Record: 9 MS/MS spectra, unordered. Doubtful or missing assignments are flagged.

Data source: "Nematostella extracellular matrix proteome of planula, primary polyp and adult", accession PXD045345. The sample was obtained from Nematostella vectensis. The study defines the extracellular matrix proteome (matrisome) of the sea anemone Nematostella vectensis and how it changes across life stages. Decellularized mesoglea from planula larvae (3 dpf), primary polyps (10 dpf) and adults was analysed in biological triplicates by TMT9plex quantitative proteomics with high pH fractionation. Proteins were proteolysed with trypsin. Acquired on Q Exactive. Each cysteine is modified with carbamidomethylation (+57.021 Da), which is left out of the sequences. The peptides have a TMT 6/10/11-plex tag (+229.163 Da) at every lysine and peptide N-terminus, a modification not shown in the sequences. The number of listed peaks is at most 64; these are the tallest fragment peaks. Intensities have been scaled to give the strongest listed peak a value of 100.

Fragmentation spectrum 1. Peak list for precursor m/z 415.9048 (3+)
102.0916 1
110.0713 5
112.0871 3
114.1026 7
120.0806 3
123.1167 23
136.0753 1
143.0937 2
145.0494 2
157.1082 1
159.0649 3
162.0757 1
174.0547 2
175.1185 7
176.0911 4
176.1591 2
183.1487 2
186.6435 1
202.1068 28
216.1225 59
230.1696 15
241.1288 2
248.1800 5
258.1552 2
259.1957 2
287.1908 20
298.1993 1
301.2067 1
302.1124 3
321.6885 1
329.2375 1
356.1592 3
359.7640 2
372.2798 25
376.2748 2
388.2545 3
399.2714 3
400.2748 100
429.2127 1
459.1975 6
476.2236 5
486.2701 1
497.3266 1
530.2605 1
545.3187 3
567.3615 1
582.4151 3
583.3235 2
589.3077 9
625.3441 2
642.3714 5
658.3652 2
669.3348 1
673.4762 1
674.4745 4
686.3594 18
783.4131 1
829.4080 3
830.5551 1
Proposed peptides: not identified

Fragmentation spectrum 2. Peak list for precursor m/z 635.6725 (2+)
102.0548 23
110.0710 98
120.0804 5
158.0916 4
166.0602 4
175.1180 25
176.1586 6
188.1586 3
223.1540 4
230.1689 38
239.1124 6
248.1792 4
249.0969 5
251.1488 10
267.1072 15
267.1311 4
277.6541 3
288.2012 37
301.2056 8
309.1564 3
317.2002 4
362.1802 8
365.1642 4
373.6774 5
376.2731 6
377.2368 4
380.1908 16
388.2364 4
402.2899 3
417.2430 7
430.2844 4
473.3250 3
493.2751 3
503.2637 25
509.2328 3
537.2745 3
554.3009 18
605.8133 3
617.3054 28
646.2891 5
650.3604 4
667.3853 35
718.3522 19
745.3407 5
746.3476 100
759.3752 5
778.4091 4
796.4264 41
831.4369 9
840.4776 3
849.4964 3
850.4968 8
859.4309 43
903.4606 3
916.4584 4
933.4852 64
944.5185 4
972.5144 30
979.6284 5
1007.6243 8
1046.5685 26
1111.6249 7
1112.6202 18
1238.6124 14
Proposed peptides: none found

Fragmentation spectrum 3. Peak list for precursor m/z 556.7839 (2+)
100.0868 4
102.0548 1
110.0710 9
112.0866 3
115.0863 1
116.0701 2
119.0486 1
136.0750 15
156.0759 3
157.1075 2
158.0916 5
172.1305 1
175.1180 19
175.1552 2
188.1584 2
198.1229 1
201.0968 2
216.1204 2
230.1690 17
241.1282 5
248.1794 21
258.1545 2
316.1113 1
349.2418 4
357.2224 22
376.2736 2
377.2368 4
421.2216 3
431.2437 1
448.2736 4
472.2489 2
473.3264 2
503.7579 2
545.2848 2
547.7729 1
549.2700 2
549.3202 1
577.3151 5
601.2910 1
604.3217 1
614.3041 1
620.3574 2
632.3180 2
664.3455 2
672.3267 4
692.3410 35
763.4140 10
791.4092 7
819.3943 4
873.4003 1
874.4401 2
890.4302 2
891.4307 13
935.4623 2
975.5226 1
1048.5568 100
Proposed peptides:
1. FAEDVM(ox)R | fair
Ions assigned: 175.1180 [y1]; 421.2216 [y3]; 377.2368 [b1]; 448.2736 [b2]; 577.3151 [b3]; 692.3410 [b4]; 791.4092 [b5]; 157.1075 [y1-H2O]; 158.0916 [y1-NH3]; 258.1545 [y2-CH4SO]; 357.2224 [y3-CH4SO]; 472.2489 [y4-CH4SO]; 601.2910 [y5-CH4SO]; 672.3267 [y6-CH4SO]; 874.4401 [b6-CH4SO]; 349.2418 [a1]; 549.3202 [a3]; 664.3455 [a4]; 763.4140 [a5]; 547.7729 [prec-H2O^2+]; 316.1113 [internal AED]; 102.0548 [immonium E]; 112.0866 [immonium R-NH3]; 230.1690 [cleaved tag]

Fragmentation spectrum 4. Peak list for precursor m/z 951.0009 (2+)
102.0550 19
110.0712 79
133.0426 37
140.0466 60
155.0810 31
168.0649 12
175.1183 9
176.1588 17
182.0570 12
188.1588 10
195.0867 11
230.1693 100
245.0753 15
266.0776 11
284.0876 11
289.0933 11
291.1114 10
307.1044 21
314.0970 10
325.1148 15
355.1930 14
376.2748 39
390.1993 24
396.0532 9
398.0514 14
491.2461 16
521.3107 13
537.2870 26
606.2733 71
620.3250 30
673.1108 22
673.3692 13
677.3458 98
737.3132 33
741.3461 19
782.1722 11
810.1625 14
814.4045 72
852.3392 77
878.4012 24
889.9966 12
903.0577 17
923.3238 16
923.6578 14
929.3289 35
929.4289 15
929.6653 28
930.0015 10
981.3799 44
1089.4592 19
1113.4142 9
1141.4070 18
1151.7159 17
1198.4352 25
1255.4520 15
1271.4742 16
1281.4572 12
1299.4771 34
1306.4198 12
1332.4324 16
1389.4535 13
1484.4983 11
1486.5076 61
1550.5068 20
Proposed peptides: unidentified

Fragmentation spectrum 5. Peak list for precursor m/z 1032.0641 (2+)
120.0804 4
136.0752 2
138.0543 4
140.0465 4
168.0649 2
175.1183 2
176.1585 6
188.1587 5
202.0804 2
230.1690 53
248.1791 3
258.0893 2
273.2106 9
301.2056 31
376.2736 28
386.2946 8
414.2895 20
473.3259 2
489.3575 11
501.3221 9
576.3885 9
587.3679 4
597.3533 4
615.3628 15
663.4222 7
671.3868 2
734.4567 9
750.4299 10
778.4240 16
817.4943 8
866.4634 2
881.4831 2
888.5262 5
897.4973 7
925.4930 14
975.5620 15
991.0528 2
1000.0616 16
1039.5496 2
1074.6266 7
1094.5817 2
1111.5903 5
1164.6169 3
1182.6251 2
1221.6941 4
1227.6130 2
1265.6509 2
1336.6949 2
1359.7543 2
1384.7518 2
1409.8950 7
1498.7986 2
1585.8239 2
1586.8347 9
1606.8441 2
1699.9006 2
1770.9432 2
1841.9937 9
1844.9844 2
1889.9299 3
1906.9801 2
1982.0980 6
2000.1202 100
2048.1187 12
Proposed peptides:
1. AISNYFVSAM(ox)ASSLK | firm
Calculated mass: 2062.1175 Da | Mass error: -1.8 ppm | Explained intensity: 64%
Ions assigned: 376.2736 [y1]; 489.3575 [y2]; 576.3885 [y3]; 663.4222 [y4]; 734.4567 [y5]; 881.4831 [y6]; 301.2056 [b1]; 414.2895 [b2]; 501.3221 [b3]; 615.3628 [b4]; 778.4240 [b5]; 925.4930 [b6]; 1111.5903 [b8]; 1182.6251 [b9]; 817.4943 [y6-CH4SO]; 888.5262 [y7-CH4SO]; 975.5620 [y8-CH4SO]; 1074.6266 [y9-CH4SO]; 1221.6941 [y10-CH4SO]; 1384.7518 [y11-CH4SO]; 1498.7986 [y12-CH4SO]; 1585.8239 [y13-CH4SO]; 597.3533 [b4-H2O]; 1164.6169 [b9-H2O]; 1336.6949 [b11-CH4SO]; 273.2106 [a1]; 386.2946 [a2]; 473.3259 [a3]; 587.3679 [a4]; 750.4299 [a5]; 897.4973 [a6]; 1000.0616 [prec-CH4SO^2+]; 120.0804 [immonium F]; 136.0752 [immonium Y]; 230.1690 [cleaved tag]

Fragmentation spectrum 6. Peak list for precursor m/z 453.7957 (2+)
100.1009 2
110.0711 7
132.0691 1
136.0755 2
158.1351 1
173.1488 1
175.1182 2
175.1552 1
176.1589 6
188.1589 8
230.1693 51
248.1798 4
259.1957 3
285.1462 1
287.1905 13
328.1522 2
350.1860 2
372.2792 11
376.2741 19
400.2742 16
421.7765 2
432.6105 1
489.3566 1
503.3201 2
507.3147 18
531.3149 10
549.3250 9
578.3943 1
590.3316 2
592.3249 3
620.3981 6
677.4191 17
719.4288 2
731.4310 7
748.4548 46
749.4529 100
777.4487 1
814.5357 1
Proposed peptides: no confident match

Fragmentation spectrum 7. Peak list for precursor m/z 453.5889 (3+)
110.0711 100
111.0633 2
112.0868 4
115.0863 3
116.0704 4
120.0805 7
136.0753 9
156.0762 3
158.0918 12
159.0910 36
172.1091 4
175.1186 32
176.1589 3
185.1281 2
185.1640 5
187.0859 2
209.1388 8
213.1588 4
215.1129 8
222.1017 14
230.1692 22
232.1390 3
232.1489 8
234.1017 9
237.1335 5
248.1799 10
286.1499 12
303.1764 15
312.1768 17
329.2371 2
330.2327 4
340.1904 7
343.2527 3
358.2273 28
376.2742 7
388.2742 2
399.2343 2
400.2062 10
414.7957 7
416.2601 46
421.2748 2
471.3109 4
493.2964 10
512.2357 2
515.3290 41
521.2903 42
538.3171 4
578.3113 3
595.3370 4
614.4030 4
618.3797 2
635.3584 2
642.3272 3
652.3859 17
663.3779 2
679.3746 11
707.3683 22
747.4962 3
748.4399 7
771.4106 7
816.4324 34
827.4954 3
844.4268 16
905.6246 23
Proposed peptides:
1. QYWHVIAGR | firm
Calculated mass: 1357.7458 Da | Mass error: -0.7 ppm | Explained intensity: 74%
Ions assigned: 175.1186 [y1]; 232.1390 [y2]; 303.1764 [y3]; 416.2601 [y4]; 515.3290 [y5]; 652.3859 [y6]; 358.2273 [b1]; 521.2903 [b2]; 707.3683 [b3]; 844.4268 [b4]; 158.0918 [y1-NH3]; 215.1129 [y2-NH3]; 286.1499 [y3-NH3]; 399.2343 [y4-NH3]; 635.3584 [y6-NH3]; 330.2327 [a1]; 493.2964 [a2]; 679.3746 [a3]; 816.4324 [a4]; 185.1281 [internal IA]; 185.1640 [internal VI-CO]; 209.1388 [internal HV-CO]; 213.1588 [internal VI]; 237.1335 [internal HV]; 110.0711 [immonium H]; 112.0868 [immonium R-NH3]; 136.0753 [immonium Y]; 159.0910 [immonium W]; 230.1692 [cleaved tag]

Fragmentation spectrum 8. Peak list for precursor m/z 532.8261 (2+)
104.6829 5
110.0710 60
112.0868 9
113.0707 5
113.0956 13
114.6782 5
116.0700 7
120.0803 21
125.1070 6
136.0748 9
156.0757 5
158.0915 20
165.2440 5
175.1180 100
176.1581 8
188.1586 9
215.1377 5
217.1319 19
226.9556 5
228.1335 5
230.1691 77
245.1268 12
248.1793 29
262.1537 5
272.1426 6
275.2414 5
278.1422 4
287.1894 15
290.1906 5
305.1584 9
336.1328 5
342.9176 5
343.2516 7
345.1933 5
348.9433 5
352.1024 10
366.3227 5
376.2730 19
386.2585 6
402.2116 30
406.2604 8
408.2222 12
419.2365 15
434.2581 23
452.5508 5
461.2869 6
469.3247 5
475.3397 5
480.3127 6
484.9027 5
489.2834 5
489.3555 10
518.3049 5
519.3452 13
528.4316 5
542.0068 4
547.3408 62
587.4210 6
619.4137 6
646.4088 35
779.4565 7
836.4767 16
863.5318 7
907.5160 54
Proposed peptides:
1. GFLVPFR | tentative
Ions assigned: 175.1180 [y1]; 419.2365 [y3]; 518.3049 [y4]; 287.1894 [b1]; 434.2581 [b2]; 547.3408 [b3]; 646.4088 [b4]; 158.0915 [y1-NH3]; 305.1584 [y2-NH3]; 402.2116 [y3-NH3]; 406.2604 [a2]; 519.3452 [a3]; 112.0868 [immonium R-NH3]; 120.0803 [immonium F]; 230.1691 [cleaved tag]

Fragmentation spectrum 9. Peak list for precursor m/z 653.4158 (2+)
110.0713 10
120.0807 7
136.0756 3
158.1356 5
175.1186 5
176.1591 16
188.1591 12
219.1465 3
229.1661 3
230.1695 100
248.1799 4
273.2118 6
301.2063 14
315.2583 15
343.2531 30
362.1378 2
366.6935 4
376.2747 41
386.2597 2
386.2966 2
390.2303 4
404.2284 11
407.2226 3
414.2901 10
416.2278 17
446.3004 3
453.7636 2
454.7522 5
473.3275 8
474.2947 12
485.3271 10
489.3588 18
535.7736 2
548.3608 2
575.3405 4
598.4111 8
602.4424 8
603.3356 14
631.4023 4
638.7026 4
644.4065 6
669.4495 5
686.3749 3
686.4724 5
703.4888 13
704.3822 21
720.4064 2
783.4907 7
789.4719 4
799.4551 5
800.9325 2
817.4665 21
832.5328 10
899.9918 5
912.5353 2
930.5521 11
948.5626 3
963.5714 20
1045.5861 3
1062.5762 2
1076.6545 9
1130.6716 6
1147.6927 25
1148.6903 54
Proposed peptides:
1. LMETIIK | good
2. LMTELLK | speculative
The fragments do not clearly separate these candidates.
Calculated mass: 1304.8143 Da | Mass error: +2.1 ppm | Explained intensity: 54%
Ions assigned, assuming the first: 376.2747 [y1]; 489.3588 [y2]; 602.4424 [y3]; 703.4888 [y4]; 832.5328 [y5]; 963.5714 [y6]; 343.2531 [b1]; 474.2947 [b2]; 603.3356 [b3]; 704.3822 [b4]; 817.4665 [b5]; 930.5521 [b6]; 686.3749 [b4-H2O]; 799.4551 [b5-H2O]; 912.5353 [b6-H2O]; 315.2583 [a1]; 446.3004 [a2]; 575.3405 [a3]; 789.4719 [a5]; 644.4065 [prec-H2O^2+]; 362.1378 [internal MET]; 230.1695 [cleaved tag]